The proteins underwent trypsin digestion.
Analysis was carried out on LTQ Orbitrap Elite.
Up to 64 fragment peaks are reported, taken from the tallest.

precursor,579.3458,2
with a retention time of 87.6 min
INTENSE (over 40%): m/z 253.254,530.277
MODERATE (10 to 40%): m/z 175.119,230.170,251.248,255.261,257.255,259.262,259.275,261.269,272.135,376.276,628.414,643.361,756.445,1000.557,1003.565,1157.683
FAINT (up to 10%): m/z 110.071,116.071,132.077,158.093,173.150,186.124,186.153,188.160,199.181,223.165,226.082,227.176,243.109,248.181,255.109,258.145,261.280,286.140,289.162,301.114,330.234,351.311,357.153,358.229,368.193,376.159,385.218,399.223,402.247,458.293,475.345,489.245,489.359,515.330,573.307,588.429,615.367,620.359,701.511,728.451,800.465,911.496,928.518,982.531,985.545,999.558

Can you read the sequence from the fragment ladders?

Precursor neutral mass is 1156.677 Da (m/z 579.3458, charge state 2+).

y ions: C-terminus first, starting mass water plus a proton (19.018):
y1 175.119: +156.101 = R
y2 289.162: +114.043 = N
y3 402.247: +113.085 = L/I
y4 515.330: +113.083 = L/I
y5 628.414: +113.084 = L/I
y7 800.465: +172.051 = a gap (could be D + G, in either order)
Subtract the last y ion from the whole peptide (MH+): 357.22 = Q with the terminal +229.16

From a start of one proton (1.007), the b ions read from the N-terminal end:
b1 358.229: +357.222 = Q with the terminal +229.16
b3 530.277: +172.048 = a gap (could be D + G, in either order)
b4 643.361: +113.084 = L/I
b5 756.445: +113.084 = L/I
The last b ion falls 383.23 short of MH+ minus water, which corresponds to an unresolved gap

These steps get as far as (tmt)-Q<gap 172.048>LLLNR, leaving the gaps open. Any L could be I.

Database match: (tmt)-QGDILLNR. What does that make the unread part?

The gap of 172.048 is GD, calculated 172.048.
The whole peptide comes to 1156.677 Da, against 1156.677 measured.

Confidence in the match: 0.99
Assigned peaks: 530.277 b(3) | 230.170 whole tag | 643.361 b(4) | 628.414 y(5) | 175.119 y(1) | 756.445 b(5) | 1157.683 precursor | 272.135 y(2)-NH3 | 800.465 y(7) | 286.140 int(GDI) | 289.162 y(2) | 330.234 a(1) | 158.093 y(1)-NH3 | 515.330 y(4) | 358.229 b(1) | 728.451 a(5) | 399.223 int(GDIL) | 402.247 y(3) | 615.367 a(4) | 385.218 y(3)-NH3